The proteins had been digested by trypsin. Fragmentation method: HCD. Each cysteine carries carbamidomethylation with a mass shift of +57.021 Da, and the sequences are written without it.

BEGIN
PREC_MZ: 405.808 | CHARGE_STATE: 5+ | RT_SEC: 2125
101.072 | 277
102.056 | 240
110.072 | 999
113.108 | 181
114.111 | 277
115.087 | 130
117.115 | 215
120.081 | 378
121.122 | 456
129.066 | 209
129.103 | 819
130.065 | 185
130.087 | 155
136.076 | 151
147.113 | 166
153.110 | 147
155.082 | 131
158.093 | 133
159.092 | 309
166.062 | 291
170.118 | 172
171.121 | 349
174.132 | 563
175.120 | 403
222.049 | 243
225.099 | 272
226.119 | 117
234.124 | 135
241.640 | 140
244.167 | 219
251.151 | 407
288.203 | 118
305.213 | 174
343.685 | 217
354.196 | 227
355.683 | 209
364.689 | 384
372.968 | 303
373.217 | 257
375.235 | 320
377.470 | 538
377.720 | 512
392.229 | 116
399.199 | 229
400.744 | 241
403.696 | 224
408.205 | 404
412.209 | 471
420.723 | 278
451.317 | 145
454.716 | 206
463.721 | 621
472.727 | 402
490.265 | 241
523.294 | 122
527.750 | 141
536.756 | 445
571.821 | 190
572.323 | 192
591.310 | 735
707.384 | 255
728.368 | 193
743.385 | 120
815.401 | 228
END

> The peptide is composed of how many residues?
18 residues in total.

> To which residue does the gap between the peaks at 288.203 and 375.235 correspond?
Taking the difference yields 87.032, in agreement with serine (S), residue mass 87.032.

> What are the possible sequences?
{"KKWENPGLGAESHTDSLR": "99%"}

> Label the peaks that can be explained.
* 175.120 = y1
* 288.203 = y2
* 375.235 = y3
* 490.265 = y4
* 591.310 = y5
* 728.368 = y6
* 364.689 = y6(2+)
* 815.401 = y7
* 408.205 = y7(2+)
* 472.727 = y8(2+)
* 536.756 = y10(2+)
* 129.103 = b2(2+)
* 572.323 = b4
* 343.685 = b5(2+)
* 420.723 = b7(2+)
* 158.093 = y1-NH3
* 355.683 = y6-H2O(2+)
* 399.199 = y7-H2O(2+)
* 463.721 = y8-H2O(2+)
* 527.750 = y10-H2O(2+)
* 412.209 = b7-NH3(2+)
* 101.072 = int. GA-CO
* 129.066 = int. GA
* 155.082 = int. PG
* 225.099 = int. SH
* 102.056 = imm(E)
* 110.072 = imm(H)
* 159.092 = imm(W)

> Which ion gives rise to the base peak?
m/z 110.072, ion imm(H), the immonium ion of histidine.

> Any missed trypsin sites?
2 skipped, after K1 and K2.

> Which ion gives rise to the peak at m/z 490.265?
That peak, m/z 490.265, is y4: the last 4 residues (DSLR), charge 1+.

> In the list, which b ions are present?
b2, b4, b5 and b7.